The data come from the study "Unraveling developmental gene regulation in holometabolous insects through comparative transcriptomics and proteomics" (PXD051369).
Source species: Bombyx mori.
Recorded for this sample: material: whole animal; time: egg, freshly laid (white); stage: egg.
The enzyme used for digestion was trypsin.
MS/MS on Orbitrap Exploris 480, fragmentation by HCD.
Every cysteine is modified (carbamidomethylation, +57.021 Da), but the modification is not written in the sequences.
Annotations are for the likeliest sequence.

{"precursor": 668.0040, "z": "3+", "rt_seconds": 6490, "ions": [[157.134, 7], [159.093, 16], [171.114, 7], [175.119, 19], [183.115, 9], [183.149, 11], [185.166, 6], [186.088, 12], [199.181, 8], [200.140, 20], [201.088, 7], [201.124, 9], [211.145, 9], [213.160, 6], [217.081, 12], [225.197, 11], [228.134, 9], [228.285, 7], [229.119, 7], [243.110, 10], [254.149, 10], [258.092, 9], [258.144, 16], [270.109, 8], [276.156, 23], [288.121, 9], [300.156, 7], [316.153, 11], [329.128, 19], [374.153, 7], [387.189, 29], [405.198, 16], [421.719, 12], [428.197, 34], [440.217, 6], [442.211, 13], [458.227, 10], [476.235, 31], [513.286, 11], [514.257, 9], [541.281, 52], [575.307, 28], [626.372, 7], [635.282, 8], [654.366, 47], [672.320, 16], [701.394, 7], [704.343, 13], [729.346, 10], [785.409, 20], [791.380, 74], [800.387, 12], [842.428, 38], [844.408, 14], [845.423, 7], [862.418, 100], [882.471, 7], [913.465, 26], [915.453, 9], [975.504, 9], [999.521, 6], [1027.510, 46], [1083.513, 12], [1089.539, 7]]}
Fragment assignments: 276.16 -> y(2) +EK, 405.20 -> y(3) +E, 476.24 -> y(4) +A, 575.31 -> y(5) +V, 704.34 -> y(6) +E, 791.38 -> y(7) +S, 862.42 -> y(8) +A, 975.50 -> y(9) +I, 1089.54 -> y(10) +N, 211.15 -> b(2) +IP, 442.21 -> b(4) +CA, 541.28 -> b(5) +V, 654.37 -> b(6) +L, 785.41 -> b(7) +M, 842.43 -> b(8) +G, 913.47 -> b(9) +A, 1027.51 -> b(10) +N, 258.14 -> y(2)-18, 387.19 -> y(3)-18, 458.23 -> y(4)-18, 844.41 -> y(8)-18, 183.15 -> a(2), 513.29 -> a(5), 626.37 -> a(6), 171.11 -> int AV, 185.17 -> int VL-28, 186.09 -> int AN, 200.14 -> int NI-28, 201.09 -> int AE, 201.12 -> int EV-28, 213.16 -> int VL, 217.08 -> int SE, 228.13 -> int NI, 229.12 -> int EV, 243.11 -> int GAN, 258.09 -> int PC, 270.11 -> int ASE-18, 288.12 -> int ASE, 300.16 -> int EVA, 316.15 -> int SEV, 329.13 -> int PCA, 428.20 -> int PCAV, 672.32 -> int PCAVLM
Likeliest peptide: IPCAVLMGANIASEVAEEK
Estimated confidence: 0.95
PTMs: only the fixed ones; Precursor error: -0.5 ppm; Matched intensity: 81%; Bonds covered: 15 of 18; Precursor neutral mass: 2000.990 Da